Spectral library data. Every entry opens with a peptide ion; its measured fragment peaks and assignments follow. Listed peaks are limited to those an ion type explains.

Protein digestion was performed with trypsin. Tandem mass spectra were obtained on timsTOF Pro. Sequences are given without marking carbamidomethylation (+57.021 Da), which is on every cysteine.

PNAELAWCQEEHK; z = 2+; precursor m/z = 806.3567
283.1393 33 b3
412.1764 38 b4
508.2379 57 b5-NH3
525.2585 88 b5
579.2672 48 b6-NH3
596.2971 100 b6
670.3096 43 y5
797.3507 35 precursor-H2O^2
830.3386 81 y6
1016.4194 54 y7
1070.4056 33 y8-NH3
ID confidence: 99%

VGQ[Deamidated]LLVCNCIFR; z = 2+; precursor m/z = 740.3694
286.1365 31 b3
300.1512 27 int. GQ[Deamidated]L
371.2245 14 a4
381.2104 5 b4-H2O
399.2202 31 b4
413.2319 28 int. GQ[Deamidated]LL
484.3042 16 a5
512.3015 37 b5
541.2607 5 y8^2
595.2927 19 y4
709.3376 34 y5
731.3598 7 precursor-H2O^2
869.3659 99 y6
968.4341 100 y7
1081.5171 53 y8
1194.6055 10 y9
ID confidence: 95%

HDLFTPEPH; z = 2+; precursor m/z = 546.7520
227.1001 18 int. PE
253.0883 55 b2
253.1264 33 y2
348.1625 42 b3-H2O
364.1523 14 y3-H2O
366.1675 16 b3
461.2097 15 y4-H2O
477.2271 10 int. DLFT
478.2329 15 y8^2
479.2153 82 y4
485.2441 38 a4
513.2407 56 b4
580.2650 37 y5
596.2741 100 b5-H2O
614.2820 77 b5
693.3246 35 b6-H2O
709.3227 38 y6-H2O
727.3341 22 y6
840.3734 64 b7
840.4098 23 y7
955.4388 34 y8
ID confidence: 99%